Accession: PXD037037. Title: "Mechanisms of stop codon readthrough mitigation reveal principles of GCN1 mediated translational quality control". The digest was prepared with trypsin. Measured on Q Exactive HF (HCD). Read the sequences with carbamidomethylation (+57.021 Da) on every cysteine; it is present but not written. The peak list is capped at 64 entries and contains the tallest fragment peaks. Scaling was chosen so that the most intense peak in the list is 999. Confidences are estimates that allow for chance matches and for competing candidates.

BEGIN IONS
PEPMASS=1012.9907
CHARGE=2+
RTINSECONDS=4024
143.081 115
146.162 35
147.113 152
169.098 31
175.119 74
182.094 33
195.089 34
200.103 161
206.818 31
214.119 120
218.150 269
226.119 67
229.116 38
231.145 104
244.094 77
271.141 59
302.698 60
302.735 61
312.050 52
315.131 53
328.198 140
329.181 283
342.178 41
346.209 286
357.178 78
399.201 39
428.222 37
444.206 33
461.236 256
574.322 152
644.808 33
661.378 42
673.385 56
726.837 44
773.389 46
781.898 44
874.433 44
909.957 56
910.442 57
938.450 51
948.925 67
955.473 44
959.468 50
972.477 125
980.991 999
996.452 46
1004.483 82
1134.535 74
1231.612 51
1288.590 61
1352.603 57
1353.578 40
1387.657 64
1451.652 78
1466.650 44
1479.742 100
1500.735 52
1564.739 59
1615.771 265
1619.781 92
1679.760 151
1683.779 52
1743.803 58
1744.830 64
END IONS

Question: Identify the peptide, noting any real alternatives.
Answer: AAAQGM[Oxidation]GTFSREEVLDQAK (near certain, 99%)

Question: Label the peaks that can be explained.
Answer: parent-64^2 (980.99), y3 (346.21), y3-17 (329.18), y2 (218.15), b16-64 (1615.77), y4 (461.24), y5 (574.32), y1 (147.11), b16 (1679.76), y3-18 (328.20), b3 (214.12), b2 (143.08), y13 (1479.74), parent-17^2 (1004.48), b14 (1451.65), LDQ internal (357.18), b14-64 (1387.66), b13-64 (1288.59), AAQ internal (271.14), b15 (1564.74), b13 (1352.60), y6 (673.39), DQA internal (315.13), y15 (1683.78), b15-64 (1500.74), b4 (342.18), b5 (399.20), y4-17 (444.21)

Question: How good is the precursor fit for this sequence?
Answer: Calculated m/z 1012.9889 implies an error of +1.7 ppm.

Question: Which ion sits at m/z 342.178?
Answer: m/z 342.178, ion b4, the first 4 residues (AAAQ), charge 1+.